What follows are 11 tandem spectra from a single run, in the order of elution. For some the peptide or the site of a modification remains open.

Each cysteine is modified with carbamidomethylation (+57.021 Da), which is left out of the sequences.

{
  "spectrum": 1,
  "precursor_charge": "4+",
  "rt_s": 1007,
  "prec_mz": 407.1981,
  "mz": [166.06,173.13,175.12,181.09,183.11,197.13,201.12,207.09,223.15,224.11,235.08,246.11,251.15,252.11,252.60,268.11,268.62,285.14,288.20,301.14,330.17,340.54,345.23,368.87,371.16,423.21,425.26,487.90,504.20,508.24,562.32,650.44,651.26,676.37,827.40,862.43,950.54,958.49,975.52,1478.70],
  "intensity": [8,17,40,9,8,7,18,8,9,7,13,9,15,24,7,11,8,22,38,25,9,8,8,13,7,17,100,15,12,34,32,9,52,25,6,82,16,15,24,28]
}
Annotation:
- y(1), 175.12
- HL-CO internal, 223.15
- HN-CO internal, 224.11
- HL internal, 251.15
- HN internal, 252.11
- b(4)++, 268.62
- b(2), 285.14
- y(2), 288.20
- y(5)-NH3++, 330.17
- y(7)-NH3++, 423.21
- y(3), 425.26
- HNHD internal, 504.20
- y(4), 562.32
- b(5), 651.26
- y(5), 676.37
- y(7), 862.43
- y(8)-NH3, 958.49
- y(8), 975.52
- y(12), 1478.70
Leading candidate: FHNHDLGENHHLR (0.99)
Calculated monoisotopic mass: 1624.7607 Da
Backbone bonds with an ion: 10 of 12

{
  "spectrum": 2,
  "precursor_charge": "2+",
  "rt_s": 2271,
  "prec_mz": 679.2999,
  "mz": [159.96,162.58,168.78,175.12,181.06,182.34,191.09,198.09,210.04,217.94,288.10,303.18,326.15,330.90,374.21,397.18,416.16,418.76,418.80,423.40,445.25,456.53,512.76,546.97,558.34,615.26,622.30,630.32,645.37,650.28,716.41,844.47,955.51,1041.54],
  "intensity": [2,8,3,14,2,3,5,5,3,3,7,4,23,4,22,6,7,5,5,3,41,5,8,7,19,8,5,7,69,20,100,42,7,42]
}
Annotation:
- y(1), 175.12
- a(2), 191.09
- b(3)-H3PO4, 288.10
- y(2), 303.18
- y(3), 374.21
- b(4)-H3PO4, 416.16
- y(4), 445.25
- y(5), 558.34
- b(6)-H3PO4, 615.26
- y(6), 645.37
- y(7), 716.41
- y(8), 844.47
- y(10)-H3PO4, 1041.54
Leading candidate: SMS[Phospho]QQASIAAQR (0.95)
Calculated monoisotopic mass: 1356.5857 Da
Backbone bonds with an ion: 8 of 11

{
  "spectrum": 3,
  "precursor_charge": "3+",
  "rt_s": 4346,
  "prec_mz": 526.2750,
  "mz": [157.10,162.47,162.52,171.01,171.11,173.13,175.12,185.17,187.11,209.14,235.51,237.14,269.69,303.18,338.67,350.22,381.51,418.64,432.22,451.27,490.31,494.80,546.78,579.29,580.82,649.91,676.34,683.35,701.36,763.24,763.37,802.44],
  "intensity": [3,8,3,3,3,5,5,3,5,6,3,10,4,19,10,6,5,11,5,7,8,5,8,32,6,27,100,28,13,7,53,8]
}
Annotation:
- y(1), 175.12
- a(2), 209.14
- b(2), 237.14
- y(2), 303.18
- y(5)++, 338.67
- b(3), 350.22
- y(3), 432.22
- b(4), 451.27
- y(4), 579.29
- y(5), 676.34
- b(6)-H2O, 683.35
- b(6), 701.36
- y(6), 763.37
Leading candidate: HVITYSISPFEQR (0.99)
Calculated monoisotopic mass: 1575.8045 Da
Backbone bonds with an ion: 10 of 12

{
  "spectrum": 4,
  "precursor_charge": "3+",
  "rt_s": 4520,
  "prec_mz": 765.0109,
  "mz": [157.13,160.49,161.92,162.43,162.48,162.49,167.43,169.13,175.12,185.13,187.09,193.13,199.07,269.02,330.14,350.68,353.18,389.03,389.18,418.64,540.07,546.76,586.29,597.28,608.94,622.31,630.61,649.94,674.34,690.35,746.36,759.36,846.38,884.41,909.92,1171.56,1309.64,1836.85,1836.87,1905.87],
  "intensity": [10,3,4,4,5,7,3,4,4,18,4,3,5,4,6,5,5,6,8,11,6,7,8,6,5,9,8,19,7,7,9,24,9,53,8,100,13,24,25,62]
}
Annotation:
- a(2), 157.13
- y(1), 175.12
- b(2), 185.13
- PYQ internal, 389.18
- y(9)++, 586.29
- PYQAH internal, 597.28
- y(4), 622.31
- y(5), 759.36
- y(14)++, 884.41
- y(9), 1171.56
- y(15)-H3PO4, 1836.85
Leading candidate: IASSS[Phospho]PYQAHPSVEHWFNR (0.70); or IAS[Phospho]SSPYQAHPSVEHWFNR (0.10); or IASS[Phospho]SPYQAHPSVEHWFNR (0.10)
The site of the modification is ambiguous.

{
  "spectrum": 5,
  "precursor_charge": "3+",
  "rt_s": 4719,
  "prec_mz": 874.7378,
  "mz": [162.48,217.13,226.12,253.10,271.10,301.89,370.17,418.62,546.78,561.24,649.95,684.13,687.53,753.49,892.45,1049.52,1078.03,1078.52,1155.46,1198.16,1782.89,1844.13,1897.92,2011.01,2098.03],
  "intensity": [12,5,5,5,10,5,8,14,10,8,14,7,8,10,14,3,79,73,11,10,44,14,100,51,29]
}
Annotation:
- b(3)-H3PO4, 271.10
- b(4)-H3PO4, 370.17
- y(19)++, 1049.52
- y(20)++, 1078.03
- y(16), 1782.89
- y(17), 1897.92
- y(18), 2011.01
- y(19), 2098.03
Leading candidate: S[Phospho]NSVGSLDSTMEGSIISSPRPHQR (0.60); or SNS[Phospho]VGSLDSTMEGSIISSPRPHQR (0.30)
The site of the modification is ambiguous.

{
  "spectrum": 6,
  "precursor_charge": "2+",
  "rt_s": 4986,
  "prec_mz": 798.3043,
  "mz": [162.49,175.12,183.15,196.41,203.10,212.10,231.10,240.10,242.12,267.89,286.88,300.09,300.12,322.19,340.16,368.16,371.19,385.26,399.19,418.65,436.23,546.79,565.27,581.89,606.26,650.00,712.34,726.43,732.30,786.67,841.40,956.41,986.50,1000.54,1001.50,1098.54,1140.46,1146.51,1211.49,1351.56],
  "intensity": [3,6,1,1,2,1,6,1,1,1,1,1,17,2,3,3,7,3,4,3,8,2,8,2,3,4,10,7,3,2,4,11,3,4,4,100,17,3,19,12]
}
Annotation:
- y(1), 175.12
- y(2), 322.19
- b(5)-H2O, 340.16
- y(3), 436.23
- y(4), 565.27
- y(10)-H3PO4++, 606.26
- y(5), 712.34
- y(7), 956.41
- y(9)-H3PO4, 1140.46
- y(10)-H3PO4, 1211.49
Leading candidate: GAGTAS[Phospho]DDEFENFR (0.99)
Calculated monoisotopic mass: 1594.5937 Da
Backbone bonds with an ion: 6 of 13

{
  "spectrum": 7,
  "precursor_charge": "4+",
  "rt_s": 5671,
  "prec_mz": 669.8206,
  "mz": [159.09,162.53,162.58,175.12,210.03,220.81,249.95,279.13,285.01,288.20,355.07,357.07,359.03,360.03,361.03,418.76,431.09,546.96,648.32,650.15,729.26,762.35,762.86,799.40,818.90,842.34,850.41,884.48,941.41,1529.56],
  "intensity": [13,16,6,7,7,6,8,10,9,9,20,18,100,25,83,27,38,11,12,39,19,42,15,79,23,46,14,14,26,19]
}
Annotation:
- y(1), 175.12
- b(7), 729.26
- y(14)++, 762.35
- y(7), 799.40
- y(15)++, 818.90
- b(8), 842.34
- b(9), 941.41
Leading candidate: HTSCGADLVVLGGDLNMHPQDLGNR (0.90)
Calculated monoisotopic mass: 2675.2544 Da
Backbone bonds with an ion: 7 of 24

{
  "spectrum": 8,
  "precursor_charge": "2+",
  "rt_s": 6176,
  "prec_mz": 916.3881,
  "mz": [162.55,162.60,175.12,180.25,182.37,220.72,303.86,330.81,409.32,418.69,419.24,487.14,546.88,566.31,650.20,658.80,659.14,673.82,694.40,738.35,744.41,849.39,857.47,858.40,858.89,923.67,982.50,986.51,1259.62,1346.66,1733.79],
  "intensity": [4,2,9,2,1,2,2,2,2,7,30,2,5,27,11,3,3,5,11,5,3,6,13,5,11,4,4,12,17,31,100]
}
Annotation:
- y(1), 175.12
- y(3), 419.24
- y(4), 566.31
- y(11)-H3PO4++, 673.82
- y(5), 694.40
- y(12)-H3PO4++, 738.35
- y(6), 857.47
- y(7), 986.51
- y(10)-H3PO4, 1259.62
- y(11)-H3PO4, 1346.66
Leading candidate: GSNESGS[Phospho]FEYKFPFR (0.85); or GSNES[Phospho]GSFEYKFPFR (0.15)
The site of the modification is ambiguous.
Calculated monoisotopic mass: 1830.7614 Da
Backbone bonds with an ion: 6 of 14

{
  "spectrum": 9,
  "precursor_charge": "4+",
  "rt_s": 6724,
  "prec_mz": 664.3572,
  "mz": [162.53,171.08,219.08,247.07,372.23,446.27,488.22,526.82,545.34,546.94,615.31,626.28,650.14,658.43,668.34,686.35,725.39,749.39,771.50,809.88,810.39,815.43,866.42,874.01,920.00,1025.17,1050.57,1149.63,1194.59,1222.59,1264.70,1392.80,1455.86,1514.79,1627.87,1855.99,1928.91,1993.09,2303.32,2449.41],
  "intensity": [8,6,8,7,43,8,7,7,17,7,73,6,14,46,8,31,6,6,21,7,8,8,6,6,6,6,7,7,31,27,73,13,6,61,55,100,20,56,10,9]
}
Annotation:
- y(4), 372.23
- y(7), 615.31
- b(5), 626.28
- y(8)-H2O, 668.34
- y(8), 686.35
- b(14)-NH3++, 749.39
- b(17)-NH3++, 920.00
- b(9), 1050.57
- b(10), 1149.63
- b(14), 1514.79
- b(15), 1627.87
- b(17), 1855.99
Leading candidate: CQTHVLVLVVHGGNILDLAGGEPGAK (0.90)
Calculated monoisotopic mass: 2653.4010 Da
Backbone bonds with an ion: 9 of 25
Probably co-isolated: DMAGLLKPDSGHLLVSALR (3+, m/z 665.03): b(2) 247.07, y(4) 446.27, b(5) 488.22, y(5) 545.34, y(6) 658.43, y(7) 771.50, b(12) 1222.59, y(12) 1264.70, y(13) 1392.80

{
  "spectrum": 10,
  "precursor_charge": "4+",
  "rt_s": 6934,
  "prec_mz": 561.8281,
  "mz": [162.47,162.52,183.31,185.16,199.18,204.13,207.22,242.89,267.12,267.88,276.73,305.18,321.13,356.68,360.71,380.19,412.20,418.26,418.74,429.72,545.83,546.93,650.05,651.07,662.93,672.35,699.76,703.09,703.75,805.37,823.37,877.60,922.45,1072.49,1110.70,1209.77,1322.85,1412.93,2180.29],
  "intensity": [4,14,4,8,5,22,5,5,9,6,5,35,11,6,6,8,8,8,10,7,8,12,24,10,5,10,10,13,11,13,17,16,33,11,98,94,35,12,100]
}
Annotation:
- y(2), 204.13
- a(2), 267.12
- y(3), 305.18
- b(7)++, 412.20
- y(4), 418.26
- precursor-CH4SO++++, 545.83
- b(6)-CH4SO, 672.35
- y(19)+++, 699.76
- b(7)-H2O, 805.37
- b(7), 823.37
- b(8), 922.45
- y(10), 1110.70
- y(11), 1209.77
- y(12), 1322.85
Leading candidate: M[Oxidation]FLRGDSVIVVLRNPLITGK (0.90)
Calculated monoisotopic mass: 2243.2824 Da
Backbone bonds with an ion: 8 of 19

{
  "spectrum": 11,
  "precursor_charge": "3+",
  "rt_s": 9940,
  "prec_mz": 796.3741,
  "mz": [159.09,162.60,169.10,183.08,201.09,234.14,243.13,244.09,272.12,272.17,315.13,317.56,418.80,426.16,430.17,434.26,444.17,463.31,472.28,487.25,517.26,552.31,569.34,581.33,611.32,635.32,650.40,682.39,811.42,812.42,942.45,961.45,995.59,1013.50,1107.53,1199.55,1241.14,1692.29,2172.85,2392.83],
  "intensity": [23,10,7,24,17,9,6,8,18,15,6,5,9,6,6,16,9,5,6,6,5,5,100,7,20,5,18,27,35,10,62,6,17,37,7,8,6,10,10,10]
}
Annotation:
- b(4)-NH3++, 201.09
- y(2), 234.14
- WDQ internal, 430.17
- y(4), 434.26
- b(5), 517.26
- y(5), 581.33
- y(7), 811.42
- y(8), 942.45
- y(9), 1013.50
- y(11), 1199.55
Leading candidate: DKSSVWDQLEDAAMETFSLSK (0.90)
Calculated monoisotopic mass: 2386.0999 Da
Backbone bonds with an ion: 8 of 20

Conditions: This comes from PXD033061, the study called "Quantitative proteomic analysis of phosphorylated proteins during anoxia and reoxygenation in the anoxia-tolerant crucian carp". Source organism: Carassius carassius. The study asks how protein phosphorylation in the brain and liver of the anoxia-tolerant crucian carp changes during anoxia and reoxygenation. Fish were kept 5 days in normoxia, 5 days in anoxia, or 5 days in anoxia followed by 1 day of reoxygenation, and phosphopeptides were quantified label-free. This deposit holds only brain runs. Conditions of this sample: material: brain; extract: phosphopeptides (TiO2 enrichment). The protease used was trypsin. For these measurements the instrument was Q Exactive.